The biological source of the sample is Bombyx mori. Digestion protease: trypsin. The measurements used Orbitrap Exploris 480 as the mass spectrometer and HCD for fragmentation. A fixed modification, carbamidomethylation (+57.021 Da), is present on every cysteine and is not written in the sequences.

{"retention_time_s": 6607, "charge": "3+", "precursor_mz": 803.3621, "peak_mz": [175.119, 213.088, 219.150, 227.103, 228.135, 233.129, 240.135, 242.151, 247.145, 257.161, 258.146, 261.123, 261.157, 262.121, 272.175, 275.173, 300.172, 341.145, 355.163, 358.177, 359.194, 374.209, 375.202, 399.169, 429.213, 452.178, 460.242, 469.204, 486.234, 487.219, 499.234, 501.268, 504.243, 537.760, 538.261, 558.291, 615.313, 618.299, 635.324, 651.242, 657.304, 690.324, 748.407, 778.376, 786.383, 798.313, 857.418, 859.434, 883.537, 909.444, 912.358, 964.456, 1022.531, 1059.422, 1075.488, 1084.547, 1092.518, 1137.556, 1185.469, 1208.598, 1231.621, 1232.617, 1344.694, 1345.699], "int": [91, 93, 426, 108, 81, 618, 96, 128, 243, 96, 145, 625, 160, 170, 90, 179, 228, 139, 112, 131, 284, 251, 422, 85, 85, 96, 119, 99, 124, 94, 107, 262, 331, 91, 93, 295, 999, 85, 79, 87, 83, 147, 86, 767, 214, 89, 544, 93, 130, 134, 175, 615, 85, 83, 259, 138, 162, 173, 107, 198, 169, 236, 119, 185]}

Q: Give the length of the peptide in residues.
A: Length: 20 residues.

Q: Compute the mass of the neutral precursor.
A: Mass (neutral) 2407.064 Da, computed as (m/z − 1.00728) × 3.

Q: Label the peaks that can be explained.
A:
* 219.150 = a2
* 247.145 = b2
* 257.161 = y2-H2O
* 258.146 = y2-NH3
* 275.173 = y2
* 341.145 = GGPE internal
* 355.163 = PEQ internal
* 358.177 = b3-H2O
* 501.268 = y4
* 537.760 = y9-H2O 2+
* 538.261 = y9-H2O 2+ isotope
* 558.291 = y5
* 615.313 = y6
* 651.242 = b5
* 778.376 = y7
* 798.313 = b6
* 912.358 = b7
* 964.456 = y8
* 1059.422 = b8
* 1075.488 = y9-NH3
* 1092.518 = y9
* 1185.469 = b10-H2O

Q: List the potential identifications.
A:
  VFEDCFNFGSLQWYGGPEQK | 99%

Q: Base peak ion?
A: m/z 615.313 is labelled y6, which refers to the last 6 residues (GGPEQK), charge 1+.

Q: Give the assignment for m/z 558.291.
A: The signal at m/z 558.291 is annotated y5: the last 5 residues (GPEQK), charge 1+.

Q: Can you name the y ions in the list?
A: y2, y4, y5, y6, y7, y8 and y9.

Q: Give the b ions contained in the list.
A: b2, b5, b6, b7 and b8.